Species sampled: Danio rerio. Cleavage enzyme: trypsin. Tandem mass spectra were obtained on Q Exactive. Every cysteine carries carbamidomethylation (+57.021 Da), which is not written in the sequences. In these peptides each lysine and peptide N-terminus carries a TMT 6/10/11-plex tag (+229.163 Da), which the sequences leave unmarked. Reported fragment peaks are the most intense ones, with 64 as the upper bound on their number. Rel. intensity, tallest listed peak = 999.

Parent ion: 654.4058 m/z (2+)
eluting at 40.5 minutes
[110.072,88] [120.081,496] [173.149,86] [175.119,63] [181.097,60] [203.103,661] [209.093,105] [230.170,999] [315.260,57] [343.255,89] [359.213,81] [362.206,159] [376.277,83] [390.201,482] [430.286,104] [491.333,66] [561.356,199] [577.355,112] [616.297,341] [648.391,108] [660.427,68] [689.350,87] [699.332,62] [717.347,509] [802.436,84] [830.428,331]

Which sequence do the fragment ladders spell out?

The precursor at m/z 654.4058, charge 2+, has a neutral mass of 1306.797 Da.

Stepping through the y ions from the C-terminus, beginning from water plus a proton (19.018):
y1 376.277: +357.259 = K(+229.16)
y3 561.356: +185.079 = tentatively A + N, or G + Q, order unknown
y4 660.427: +99.071 = V
Beyond the last y ion, up to the whole peptide (MH+): 647.38 = a gap, left open

b-ion ladder, read starting at the N-terminus, from a single proton (1.007):
b1 343.255: +342.248 = L/I with the terminal +229.16
b2 430.286: +87.031 = S
b3 577.355: +147.069 = F
b4 648.391: +71.036 = A

Partial sequence: LSFAV(185.079 Da)K. I and L are not distinguished.

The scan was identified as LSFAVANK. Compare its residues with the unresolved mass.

The gap of 185.079 is AN, calculated 185.080.
Peptide mass: 1306.801 Da (calculated).

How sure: 99%
Annotated peaks: 376.28 y1, 561.36 y3, 660.43 y4, 343.26 b1, 430.29 b2, 577.36 b3, 648.39 b4, 315.26 a1, 120.08 imm F, 230.17 intact tag